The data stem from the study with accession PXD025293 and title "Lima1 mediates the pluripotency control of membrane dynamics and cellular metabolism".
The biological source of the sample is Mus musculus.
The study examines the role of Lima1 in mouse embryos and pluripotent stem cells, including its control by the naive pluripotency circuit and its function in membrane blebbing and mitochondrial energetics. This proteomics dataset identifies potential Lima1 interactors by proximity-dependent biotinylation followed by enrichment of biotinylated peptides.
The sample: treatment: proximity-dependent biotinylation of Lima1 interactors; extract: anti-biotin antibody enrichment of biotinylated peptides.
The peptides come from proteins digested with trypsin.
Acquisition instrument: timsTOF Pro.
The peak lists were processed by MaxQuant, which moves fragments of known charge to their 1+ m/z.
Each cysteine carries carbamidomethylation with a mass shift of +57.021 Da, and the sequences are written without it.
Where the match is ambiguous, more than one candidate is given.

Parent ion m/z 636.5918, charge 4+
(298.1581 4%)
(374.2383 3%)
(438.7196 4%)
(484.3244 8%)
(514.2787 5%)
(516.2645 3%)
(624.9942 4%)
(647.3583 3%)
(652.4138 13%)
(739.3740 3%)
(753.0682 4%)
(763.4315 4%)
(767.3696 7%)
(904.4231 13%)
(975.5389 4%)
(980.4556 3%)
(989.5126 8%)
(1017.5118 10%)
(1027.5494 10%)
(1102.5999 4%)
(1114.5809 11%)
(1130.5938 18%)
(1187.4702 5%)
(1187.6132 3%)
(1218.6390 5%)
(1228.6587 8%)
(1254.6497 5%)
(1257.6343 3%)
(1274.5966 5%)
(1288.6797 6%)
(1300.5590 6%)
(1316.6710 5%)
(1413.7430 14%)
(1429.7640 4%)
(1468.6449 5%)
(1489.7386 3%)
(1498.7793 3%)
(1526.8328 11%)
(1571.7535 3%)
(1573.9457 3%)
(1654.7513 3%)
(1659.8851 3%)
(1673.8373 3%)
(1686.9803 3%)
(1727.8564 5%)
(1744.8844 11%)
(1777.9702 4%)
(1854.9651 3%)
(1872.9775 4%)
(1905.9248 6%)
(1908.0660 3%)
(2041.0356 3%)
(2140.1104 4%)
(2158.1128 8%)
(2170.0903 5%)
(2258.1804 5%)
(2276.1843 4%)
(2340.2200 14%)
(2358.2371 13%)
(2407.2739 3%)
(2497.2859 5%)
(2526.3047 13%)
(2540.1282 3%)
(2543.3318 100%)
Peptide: HLQHHNHLLWLSPTSRPDLGGK (strong)
Modified residues: none; Calculated mass: 2542.3306 Da; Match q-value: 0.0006; Order not fixed by the main ion series: H1-H4, H5-N6, P13-D18, L19-G20, G21-K22
Assigned peaks:
mz,ion
374.2383,y4
514.2787,y10++
516.2645,b4
739.3740,a6
767.3696,b6
904.4231,b7
989.5126,a8
1017.5118,b8
1027.5494,y10
1102.5999,a9
1114.5809,y11
1130.5938,b9
1288.6797,a10
1316.6710,b10
1413.7430,y13
1429.7640,b11
1498.7793,b12-H2O
1526.8328,y14
1872.9775,y17-H2O
2170.0903,b18
2276.1843,y20-NH3
2340.2200,b20
2543.3318,parent